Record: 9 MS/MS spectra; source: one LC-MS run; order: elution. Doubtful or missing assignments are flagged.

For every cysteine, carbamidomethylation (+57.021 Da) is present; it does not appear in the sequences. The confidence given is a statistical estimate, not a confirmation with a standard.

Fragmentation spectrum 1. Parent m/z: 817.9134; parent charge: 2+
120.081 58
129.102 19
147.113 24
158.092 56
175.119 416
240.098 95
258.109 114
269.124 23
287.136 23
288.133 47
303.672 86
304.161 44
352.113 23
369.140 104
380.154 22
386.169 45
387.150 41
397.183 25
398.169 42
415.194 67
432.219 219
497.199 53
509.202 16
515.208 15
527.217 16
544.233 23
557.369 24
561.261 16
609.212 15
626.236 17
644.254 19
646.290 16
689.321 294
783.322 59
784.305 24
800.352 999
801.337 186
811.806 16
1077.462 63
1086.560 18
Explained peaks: none
Hits: not identified

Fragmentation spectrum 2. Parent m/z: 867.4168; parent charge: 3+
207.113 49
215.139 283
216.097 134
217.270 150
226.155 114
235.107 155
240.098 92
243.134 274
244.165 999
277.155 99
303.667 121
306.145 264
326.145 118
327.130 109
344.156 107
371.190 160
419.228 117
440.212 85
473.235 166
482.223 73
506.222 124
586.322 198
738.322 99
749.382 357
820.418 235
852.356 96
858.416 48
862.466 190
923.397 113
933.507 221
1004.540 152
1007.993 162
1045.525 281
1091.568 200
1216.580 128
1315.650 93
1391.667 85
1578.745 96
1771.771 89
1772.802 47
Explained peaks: 215.139 (a2); 216.097 (int QS); 226.155 (y2-H2O); 243.134 (b2); 244.165 (y2); 277.155 (int LY); 326.145 (int QSQ-H2O); 327.130 (int NDP); 344.156 (int QSQ); 371.190 (b3); 419.228 (int AALY); 440.212 (b4-H2O); 473.235 (y4); 506.222 (int YIND); 586.322 (y5); 749.382 (y6); 858.416 (y16++); 862.466 (y7); 933.507 (y8); 1004.540 (y9); 1091.568 (y10); 1578.745 (y15)
Hits:
- LEQSQPMAHSVDN(deam)ASAALYINDPK | more likely than not

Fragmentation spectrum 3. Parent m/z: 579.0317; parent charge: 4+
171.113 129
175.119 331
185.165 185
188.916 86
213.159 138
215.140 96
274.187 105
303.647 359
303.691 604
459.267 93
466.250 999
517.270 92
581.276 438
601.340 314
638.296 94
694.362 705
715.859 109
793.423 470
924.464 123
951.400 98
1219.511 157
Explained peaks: 171.113 (b2); 175.119 (y1); 185.165 (int VL-CO); 213.159 (int VL); 215.140 (int TI); 466.250 (y4); 581.276 (y5); 694.362 (y6); 793.423 (y7); 924.464 (y8)
Hits:
- GLMTTIHAYTGDQMVLDGPHR | highly likely
PTMs: none
Calculated mass: 2312.1042 Da
Stretches of unproven order: G1-L2, M3-Q13, G18-H20

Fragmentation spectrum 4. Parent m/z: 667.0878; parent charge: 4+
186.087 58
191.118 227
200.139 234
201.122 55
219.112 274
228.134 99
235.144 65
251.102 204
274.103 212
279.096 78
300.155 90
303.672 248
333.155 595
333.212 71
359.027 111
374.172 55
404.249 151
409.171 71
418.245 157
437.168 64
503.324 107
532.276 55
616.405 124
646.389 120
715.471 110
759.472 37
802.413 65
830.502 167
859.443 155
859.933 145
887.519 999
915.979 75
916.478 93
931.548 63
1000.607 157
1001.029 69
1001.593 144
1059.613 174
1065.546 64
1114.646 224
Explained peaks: 200.139 (y3-NH3++); 274.103 (b3); 300.155 (int EGL); 409.171 (a4); 437.168 (b4); 646.389 (y5); 759.472 (y6); 802.413 (y15++); 830.502 (y7); 859.443 (y16++); 915.979 (y17++); 916.478 (y17++ iso1); 931.548 (y8); 1001.029 (y19++); 1059.613 (y10); 1065.546 (y20++)
Hits:
- SADYVEGLINDAN(deam)DKGATALTEIKR | more likely than not
- SADYVEGLIN(deam)DANDKGATALTEIKR | less likely
Same sequence; the site is what is uncertain.

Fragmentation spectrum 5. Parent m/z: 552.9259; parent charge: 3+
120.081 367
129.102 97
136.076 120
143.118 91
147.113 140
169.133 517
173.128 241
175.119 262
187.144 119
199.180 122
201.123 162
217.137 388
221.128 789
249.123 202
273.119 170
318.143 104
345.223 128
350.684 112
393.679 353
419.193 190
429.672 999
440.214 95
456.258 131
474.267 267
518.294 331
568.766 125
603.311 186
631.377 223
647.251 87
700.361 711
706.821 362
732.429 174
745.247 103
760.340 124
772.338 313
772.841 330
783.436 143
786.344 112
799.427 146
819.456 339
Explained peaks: 120.081 (imm. F); 175.119 (y1); 217.137 (a2); 345.223 (y3); 350.684 (y6++); 456.258 (y4-H2O); 474.267 (y4); 568.766 (y10++); 603.311 (y5); 700.361 (y6); 706.821 (y12++); 772.338 (y13++); 772.841 (y13++ iso1); 799.427 (y7)
Hits:
- IMFEIADVPEEVAR with a calcium ion in place of two protons (+37.947 Da); the site is not settled | highly likely

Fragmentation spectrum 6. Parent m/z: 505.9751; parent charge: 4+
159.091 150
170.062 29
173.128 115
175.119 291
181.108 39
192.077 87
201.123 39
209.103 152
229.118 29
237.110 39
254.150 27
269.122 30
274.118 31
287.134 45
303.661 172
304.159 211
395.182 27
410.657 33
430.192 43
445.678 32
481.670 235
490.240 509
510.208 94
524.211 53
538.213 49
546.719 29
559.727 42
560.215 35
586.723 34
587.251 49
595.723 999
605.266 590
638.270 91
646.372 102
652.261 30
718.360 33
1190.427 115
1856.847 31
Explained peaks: 159.091 (imm. W); 175.119 (y1); 181.108 (a2); 201.123 (int DL-CO); 209.103 (b2); 229.118 (int DL); 237.110 (y3-NH3++); 287.134 (y2-NH3); 304.159 (y2); 395.182 (b3); 481.670 (b8++); 490.240 (y3); 510.208 (b4); 538.213 (b9++); 586.723 (b10-H2O++); 587.251 (y4-H2O); 595.723 (b10++); 605.266 (y4); 652.261 (b11++); 718.360 (y5)
Hits:
- AHWDLGEDLDILDWER plus a potassium ion in place of a proton (+37.956 Da), site not determined | highly likely

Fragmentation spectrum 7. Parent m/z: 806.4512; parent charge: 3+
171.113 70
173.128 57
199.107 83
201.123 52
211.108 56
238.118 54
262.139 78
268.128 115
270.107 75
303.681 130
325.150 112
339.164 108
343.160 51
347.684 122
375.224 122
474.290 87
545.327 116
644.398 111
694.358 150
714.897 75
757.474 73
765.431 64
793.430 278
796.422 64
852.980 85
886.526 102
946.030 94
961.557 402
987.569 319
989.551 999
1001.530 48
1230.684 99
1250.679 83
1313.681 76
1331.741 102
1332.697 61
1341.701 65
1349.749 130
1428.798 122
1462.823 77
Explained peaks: 171.113 (int VA); 173.128 (int VT-CO); 199.107 (int PT); 201.123 (int VT); 211.108 (b2); 262.139 (y2); 268.128 (b3); 339.164 (b4); 343.160 (int PTGS); 347.684 (b7++); 375.224 (y3); 474.290 (y4); 545.327 (y5); 644.398 (y6); 694.358 (b7); 714.897 (y14++); 757.474 (y7); 765.431 (a8); 793.430 (b8); 886.526 (y8); 961.557 (a10); 987.569 (y9); 989.551 (b10); 1230.684 (y12); 1313.681 (b14-H2O); 1331.741 (y13); 1428.798 (y14)
Hits:
- LD(-h2o)GAAQRVPVPTGSVTELVAVLDK | highly likely
PTMs: dehydration on D2
Calculated mass: 2416.3326 Da
Stretches of unproven order: L1-D2, A5-R7, P9-V10, G13-V15, D23-K24

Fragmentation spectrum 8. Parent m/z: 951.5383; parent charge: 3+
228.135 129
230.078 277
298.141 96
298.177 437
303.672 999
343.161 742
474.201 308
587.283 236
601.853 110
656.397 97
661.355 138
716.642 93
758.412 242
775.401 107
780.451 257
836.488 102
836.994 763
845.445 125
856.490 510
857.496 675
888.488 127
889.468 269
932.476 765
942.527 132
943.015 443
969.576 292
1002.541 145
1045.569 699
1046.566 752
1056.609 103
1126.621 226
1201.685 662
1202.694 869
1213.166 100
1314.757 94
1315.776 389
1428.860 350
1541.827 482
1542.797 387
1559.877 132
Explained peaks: 298.177 (b3-H2O); 656.397 (b6); 661.355 (y6); 889.468 (y8); 1002.541 (y9); 1541.827 (y15)
Hits:
- TTLLNILATLEKPTNGAVILN(deam)GQDITK | about even
- TTLLNILATLEKPTN(deam)GAVILNGQDITK | less likely
Same sequence; the site is what is uncertain.

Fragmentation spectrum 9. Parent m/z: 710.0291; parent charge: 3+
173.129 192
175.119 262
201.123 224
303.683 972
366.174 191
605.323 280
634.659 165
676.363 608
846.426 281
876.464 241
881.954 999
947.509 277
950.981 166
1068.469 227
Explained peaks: 175.119 (y1); 201.123 (a2); 366.174 (b3); 605.323 (y5); 676.363 (y6); 846.426 (y15++); 876.464 (y8); 881.954 (y16++); 947.509 (y9); 1068.469 (b9)
Hits:
- DLHAEYFAVLASIATSIER and a sodium ion in place of a proton (+21.982 Da), position not fixed by the fragments | about even

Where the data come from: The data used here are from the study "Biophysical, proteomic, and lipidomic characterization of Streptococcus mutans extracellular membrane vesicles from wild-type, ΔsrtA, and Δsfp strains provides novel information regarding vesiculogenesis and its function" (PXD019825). The sample originates from Streptococcus mutans serotype C. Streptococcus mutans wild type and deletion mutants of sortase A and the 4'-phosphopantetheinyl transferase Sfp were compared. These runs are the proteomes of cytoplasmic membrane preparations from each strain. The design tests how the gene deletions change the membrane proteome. Experimental condition: material: cytoplasmic membrane; medium: Terleckyj defined medium; genotype: wild type. Digestion protease: trypsin. Measured on Q Exactive HF.